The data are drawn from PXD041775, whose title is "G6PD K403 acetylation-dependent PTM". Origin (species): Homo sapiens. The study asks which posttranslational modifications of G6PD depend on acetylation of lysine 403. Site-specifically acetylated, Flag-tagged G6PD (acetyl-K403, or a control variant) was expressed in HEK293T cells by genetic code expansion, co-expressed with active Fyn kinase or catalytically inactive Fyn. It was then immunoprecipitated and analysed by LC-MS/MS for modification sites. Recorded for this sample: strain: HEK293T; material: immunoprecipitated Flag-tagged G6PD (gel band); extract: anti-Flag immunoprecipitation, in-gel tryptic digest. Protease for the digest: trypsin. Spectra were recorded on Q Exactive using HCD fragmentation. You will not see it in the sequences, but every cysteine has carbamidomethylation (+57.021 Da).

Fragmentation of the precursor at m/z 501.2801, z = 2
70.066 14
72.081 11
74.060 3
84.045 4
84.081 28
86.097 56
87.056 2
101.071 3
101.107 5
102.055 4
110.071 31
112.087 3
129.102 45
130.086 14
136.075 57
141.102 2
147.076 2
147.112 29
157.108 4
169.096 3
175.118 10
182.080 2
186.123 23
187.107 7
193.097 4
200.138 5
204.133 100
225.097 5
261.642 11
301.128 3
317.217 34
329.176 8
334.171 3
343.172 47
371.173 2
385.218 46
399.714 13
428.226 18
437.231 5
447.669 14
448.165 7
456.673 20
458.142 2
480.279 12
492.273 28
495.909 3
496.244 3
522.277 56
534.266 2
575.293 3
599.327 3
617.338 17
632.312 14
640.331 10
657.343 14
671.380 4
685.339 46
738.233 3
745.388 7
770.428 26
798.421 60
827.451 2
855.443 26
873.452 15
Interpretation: RIDHYLGK
ID confidence: 0.98
Modified residues: none
Molecular formula: C45H72N14O12
Theoretical neutral mass: 1000.5454 Da
Precursor mass error: +0.2 ppm
Backbone bonds with an ion: 5 of 7
Protein: Glucose-6-phosphate 1-dehydrogenase (G6PD, P11413)
Protein positions: 198-205
Protein's organism: Homo sapiens
Termini: one end was not made by the enzyme
Order not shown by the fragments: R1-D3
Fragment assignments:
84.081 → immonium K-NH3
86.097 → immonium L/I
101.107 → immonium K
110.071 → immonium H
112.087 → immonium R-NH3
129.102 → y1-H2O
130.086 → y1-NH3
136.075 → immonium Y
147.112 → y1
186.123 → y2-H2O
187.107 → y2-NH3
204.133 → y2
261.642 → b4++
301.128 → int HY
317.217 → y3
334.171 → b5-H2O++
343.172 → b5++
385.218 → b3
399.714 → b6++
428.226 → b7++
480.279 → y4
492.273 → prec-H2O++
522.277 → b4
617.338 → y5
657.343 → a5
685.339 → b5
770.428 → a6
798.421 → b6
827.451 → a7
855.443 → b7